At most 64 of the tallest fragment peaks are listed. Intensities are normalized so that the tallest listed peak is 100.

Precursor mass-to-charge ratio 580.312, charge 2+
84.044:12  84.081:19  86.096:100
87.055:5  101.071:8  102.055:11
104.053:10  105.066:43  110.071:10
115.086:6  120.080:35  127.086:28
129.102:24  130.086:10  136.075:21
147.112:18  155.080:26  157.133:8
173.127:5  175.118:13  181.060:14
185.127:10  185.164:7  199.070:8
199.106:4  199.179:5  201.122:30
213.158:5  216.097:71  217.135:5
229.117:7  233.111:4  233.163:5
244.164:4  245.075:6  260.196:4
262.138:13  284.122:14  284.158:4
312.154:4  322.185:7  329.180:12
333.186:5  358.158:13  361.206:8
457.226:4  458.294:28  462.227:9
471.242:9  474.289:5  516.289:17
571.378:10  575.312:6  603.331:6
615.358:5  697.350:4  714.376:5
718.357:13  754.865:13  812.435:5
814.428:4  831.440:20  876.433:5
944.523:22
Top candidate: SQLLDELVDK
Confidence: very strong
Elemental formula: C50H86N12O19; Monoisotopic mass: 1158.6132 Da; Protein's organism: Sparus aurata; Observed mass: 1158.609 Da; Order not shown by the fragments: S1-Q2
Matched peaks: 84.044 (E-H2O immonium), 84.081 (K-NH3 immonium), 86.096 (L/I immonium), 101.071 (Q immonium), 102.055 (E immonium), 129.102 (y1-H2O), 130.086 (y1-NH3), 147.112 (y1), 199.070 (b2-NH3), 216.097 (b2), 262.138 (y2), 312.154 (b3-NH3), 329.180 (b3), 358.158 (LDE internal), 361.206 (y3), 457.226 (DELV internal), 471.242 (LLDE internal), 474.289 (y4), 603.331 (y5), 718.357 (y6), 831.440 (y7), 944.523 (y8)

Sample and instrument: Derived from Sparus aurata. Recorded for this sample: material: skin mucus; treatment: repeated net-handling. Proteins were cut into peptides with trypsin. Instrument used: Q Exactive.